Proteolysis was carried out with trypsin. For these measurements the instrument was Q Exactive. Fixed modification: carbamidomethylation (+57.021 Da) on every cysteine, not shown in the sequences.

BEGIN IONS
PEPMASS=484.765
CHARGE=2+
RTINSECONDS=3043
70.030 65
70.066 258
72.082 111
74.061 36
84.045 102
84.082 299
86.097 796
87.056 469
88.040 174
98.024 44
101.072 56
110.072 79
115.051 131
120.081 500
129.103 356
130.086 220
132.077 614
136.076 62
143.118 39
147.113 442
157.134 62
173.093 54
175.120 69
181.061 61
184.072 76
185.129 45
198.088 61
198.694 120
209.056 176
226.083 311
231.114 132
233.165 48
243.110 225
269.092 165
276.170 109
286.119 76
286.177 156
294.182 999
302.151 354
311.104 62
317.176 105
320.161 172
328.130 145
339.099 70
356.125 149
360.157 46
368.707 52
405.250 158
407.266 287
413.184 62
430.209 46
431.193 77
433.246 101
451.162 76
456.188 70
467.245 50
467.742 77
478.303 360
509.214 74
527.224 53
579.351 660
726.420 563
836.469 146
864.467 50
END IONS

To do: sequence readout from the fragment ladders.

The precursor is at m/z 484.765, its charge is 2+, and its neutral mass is 967.515 Da.

y ladder (C-terminus first), start = water + proton (19.018):
y1 147.113: +128.095 = K
y2 294.182: +147.069 = F
y3 407.266: +113.084 = L/I
y4 478.303: +71.037 = A
y5 579.351: +101.048 = T
y6 726.420: +147.069 = F
Intact peptide (MH+) less the final y ion: 242.10 = a mass that would fit N + Q

Together the steps give [gap 242.10]FTALFK, with each open stretch written as its mass. Any L could be I.

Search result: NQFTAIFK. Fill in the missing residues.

The gap of 242.10 is NQ, calculated 242.102.
The whole peptide comes to 967.513 Da, against 967.515 measured.

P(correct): 99%
Matched peaks: 294.182 y2, 86.097 imm(L/I), 579.351 y5, 726.420 y6, 120.081 imm(F), 87.056 a1, 147.113 y1, 478.303 y4, 129.103 y1-H2O, 302.151 int. FTA-H2O, 226.083 b2-NH3, 84.082 imm(K-NH3), 407.266 y3, 243.110 b2, 130.086 y1-NH3, 320.161 int. FTA, 286.177 int. TAI, 836.469 y7-H2O, 276.170 y2-H2O, 84.045 imm(Q-NH3), 433.246 int. FTAI, 157.134 int. AI-CO, 101.072 imm(Q), 173.093 int. TA, 185.129 int. AI, 74.061 imm(T)